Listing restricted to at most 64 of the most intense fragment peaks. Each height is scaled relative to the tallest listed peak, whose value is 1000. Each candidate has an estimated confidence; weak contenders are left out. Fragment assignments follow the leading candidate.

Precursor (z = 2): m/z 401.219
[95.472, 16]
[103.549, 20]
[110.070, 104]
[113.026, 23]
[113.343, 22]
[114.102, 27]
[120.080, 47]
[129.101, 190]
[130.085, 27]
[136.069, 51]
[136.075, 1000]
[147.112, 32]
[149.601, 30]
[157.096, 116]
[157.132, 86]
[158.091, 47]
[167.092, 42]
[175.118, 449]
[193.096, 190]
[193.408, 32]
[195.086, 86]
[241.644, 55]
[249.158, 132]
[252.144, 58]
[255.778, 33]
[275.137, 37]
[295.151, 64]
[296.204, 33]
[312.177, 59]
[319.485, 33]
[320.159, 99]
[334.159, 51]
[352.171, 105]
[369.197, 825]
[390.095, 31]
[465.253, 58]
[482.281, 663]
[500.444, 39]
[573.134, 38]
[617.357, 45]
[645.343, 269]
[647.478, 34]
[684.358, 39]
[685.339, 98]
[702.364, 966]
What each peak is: Imm-H (110.070); a2 (129.101); Imm-Y (136.075); b2 (157.096); y1-NH3 (158.091); internal-GH-CO (167.092); y1 (175.118); internal-GH (195.086); y4^2 (241.644); y2-NH3 (295.151); y2 (312.177); b3 (320.159); y3-NH3 (352.171); y3 (369.197); y4-NH3 (465.253); y4 (482.281); y5 (645.343); y6-NH3 (685.339); y6 (702.364)
Sequences that fit:
#1 VGYIGHR	almost certain, 99%
Matched intensity: 81% | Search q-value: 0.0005 | Measured neutral mass: 800.423 Da | Cleavage: one end was not made by the enzyme

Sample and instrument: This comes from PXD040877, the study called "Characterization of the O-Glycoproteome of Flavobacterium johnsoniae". The analysed material came from Flavobacterium johnsoniae UW101. Conditions of this sample: strain: UW101; material: soluble fraction; extract: SDS-PAGE gel bands, trypsin digest. The peptides come from proteins digested with trypsin. Measured on Orbitrap Fusion Lumos.